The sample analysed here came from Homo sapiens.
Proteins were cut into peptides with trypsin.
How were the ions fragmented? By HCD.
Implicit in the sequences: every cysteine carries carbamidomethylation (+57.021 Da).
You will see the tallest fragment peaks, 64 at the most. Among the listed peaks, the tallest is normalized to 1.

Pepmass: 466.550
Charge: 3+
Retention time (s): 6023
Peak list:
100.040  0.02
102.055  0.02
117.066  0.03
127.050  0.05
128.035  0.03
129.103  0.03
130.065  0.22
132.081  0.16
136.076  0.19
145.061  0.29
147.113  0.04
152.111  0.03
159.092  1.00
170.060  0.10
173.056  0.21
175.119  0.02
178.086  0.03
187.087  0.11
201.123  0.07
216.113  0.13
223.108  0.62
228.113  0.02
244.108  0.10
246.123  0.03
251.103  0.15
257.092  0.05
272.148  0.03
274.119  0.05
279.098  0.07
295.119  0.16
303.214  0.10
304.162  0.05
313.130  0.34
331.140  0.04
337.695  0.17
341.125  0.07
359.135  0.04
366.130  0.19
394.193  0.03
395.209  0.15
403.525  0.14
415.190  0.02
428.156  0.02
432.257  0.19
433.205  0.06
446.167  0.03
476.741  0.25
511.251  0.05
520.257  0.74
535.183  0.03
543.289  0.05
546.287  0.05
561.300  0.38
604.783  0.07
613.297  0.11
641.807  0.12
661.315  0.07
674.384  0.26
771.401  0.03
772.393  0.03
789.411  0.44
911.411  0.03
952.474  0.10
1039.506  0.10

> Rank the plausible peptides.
{"N(deam)GWSYDIEERK": 0.99}

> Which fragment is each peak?
159.092: imm W, 520.257: y8++, 223.108: int SY-CO, 789.411: y6, 561.300: y4, 145.061: a2, 674.384: y5, 476.741: y7++, 173.056: b2, 432.257: y3, 366.130: int SYD, 136.076: imm Y, 337.695: y5++, 395.209: y6++, 251.103: int SY, 216.113: int GW-CO, 641.807: y10++, 613.297: y9++, 244.108: int GW, 303.214: y2, 1039.506: y8, 952.474: y7, 341.125: b3-H2O, 279.098: int YD, 604.783: y9-NH3++, 511.251: y8-H2O++, 543.289: y4-H2O, 274.119: int WS, 331.140: a3, 359.135: b3, 147.113: y1, 446.167: b4, 771.401: y6-H2O, 152.111: y2++, 272.148: y4-H2O++, 246.123: int WS-CO, 129.103: y1-H2O, 415.190: int EER, 102.055: imm E, 428.156: b4-H2O

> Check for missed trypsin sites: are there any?
Yes, 1: after R10.

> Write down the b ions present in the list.
b2, b3 and b4.